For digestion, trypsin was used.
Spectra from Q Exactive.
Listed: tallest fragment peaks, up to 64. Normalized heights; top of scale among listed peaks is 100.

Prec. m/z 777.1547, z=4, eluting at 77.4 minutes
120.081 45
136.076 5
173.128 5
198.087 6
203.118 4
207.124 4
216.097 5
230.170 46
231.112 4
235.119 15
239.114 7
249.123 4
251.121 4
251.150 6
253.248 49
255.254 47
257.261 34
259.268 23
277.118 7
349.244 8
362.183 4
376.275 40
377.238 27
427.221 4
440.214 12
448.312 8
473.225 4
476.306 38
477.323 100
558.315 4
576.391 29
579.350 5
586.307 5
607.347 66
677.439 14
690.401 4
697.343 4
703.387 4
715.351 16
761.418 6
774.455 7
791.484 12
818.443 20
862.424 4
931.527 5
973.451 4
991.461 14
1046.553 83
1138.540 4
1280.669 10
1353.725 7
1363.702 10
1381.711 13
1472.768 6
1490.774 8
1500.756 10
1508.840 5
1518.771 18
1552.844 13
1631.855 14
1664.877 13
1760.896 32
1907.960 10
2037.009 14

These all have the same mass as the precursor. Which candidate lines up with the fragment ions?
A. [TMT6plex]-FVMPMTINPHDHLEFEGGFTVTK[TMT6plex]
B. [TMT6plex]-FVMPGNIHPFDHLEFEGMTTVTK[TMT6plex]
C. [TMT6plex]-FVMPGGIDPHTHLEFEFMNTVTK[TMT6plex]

C, i.e. [TMT6plex]-FVMPGGIDPHTHLEFEFMNTVTK[TMT6plex]. How many b and y ions does each candidate match? 7 for A, 8 for B and 19 for C.

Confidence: near certain
Labelled peaks: y2 (477.323) | b8 (1046.553) | b3 (607.347) | tag ion (230.170) | F immonium (120.081) | y1 (376.275) | b2 (476.306) | b14 (1760.896) | y3 (576.391) | b1 (377.238) | b6 (818.443) | b12 (1518.771) | internal PHTHLE (715.351) | internal PH (235.119) | b16 (2037.009) | y4 (677.439) | b13 (1631.855) | b11 (1381.711) | y5 (791.484) | internal PGGID (440.214) | b15 (1907.960) | b10 (1280.669) | b11-H2O (1363.702) | b12-H2O (1500.756) | a1 (349.244) | a2 (448.312) | a12 (1490.774) | internal HT (239.114) | y5-NH3 (774.455) | a11 (1353.725) | internal EF (277.118) | internal HL (251.150) | b5 (761.418) | internal NT-H2O (198.087) | a3 (579.350) | internal NT (216.097) | internal PHTHL (586.307) | b7 (931.527) | internal EF-CO (249.123) | internal PHTH (473.225) | internal PH-CO (207.124)